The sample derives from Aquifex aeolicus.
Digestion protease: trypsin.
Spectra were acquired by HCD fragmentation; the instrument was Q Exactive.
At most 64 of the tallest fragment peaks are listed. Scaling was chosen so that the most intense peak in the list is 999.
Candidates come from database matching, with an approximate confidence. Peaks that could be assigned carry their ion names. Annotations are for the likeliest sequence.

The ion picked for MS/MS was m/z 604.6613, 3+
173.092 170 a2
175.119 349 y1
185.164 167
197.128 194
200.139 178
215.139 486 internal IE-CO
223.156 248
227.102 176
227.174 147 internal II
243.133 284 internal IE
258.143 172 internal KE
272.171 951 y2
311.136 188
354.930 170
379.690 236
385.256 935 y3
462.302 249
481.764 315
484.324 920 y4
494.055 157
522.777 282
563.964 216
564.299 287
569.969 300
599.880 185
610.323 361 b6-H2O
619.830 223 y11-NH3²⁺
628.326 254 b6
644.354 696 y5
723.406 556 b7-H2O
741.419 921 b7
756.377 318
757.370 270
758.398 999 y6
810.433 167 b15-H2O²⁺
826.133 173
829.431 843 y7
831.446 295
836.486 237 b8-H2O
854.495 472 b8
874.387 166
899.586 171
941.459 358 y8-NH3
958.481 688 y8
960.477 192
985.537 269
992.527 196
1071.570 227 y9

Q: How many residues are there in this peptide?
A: Residue count: 16.

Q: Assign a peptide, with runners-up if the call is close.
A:
1. EAVKEAIIEANC[+57.0215]VLPR, almost certain, 99%

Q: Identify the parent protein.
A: Fumarate hydratase (Fumarase) (fumB, O67654), residues 11 to 26.

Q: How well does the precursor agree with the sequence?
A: Referenced to the computed m/z of 604.6610, the error is +0.5 ppm.

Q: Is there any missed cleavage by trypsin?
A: It contains 1, located after K4.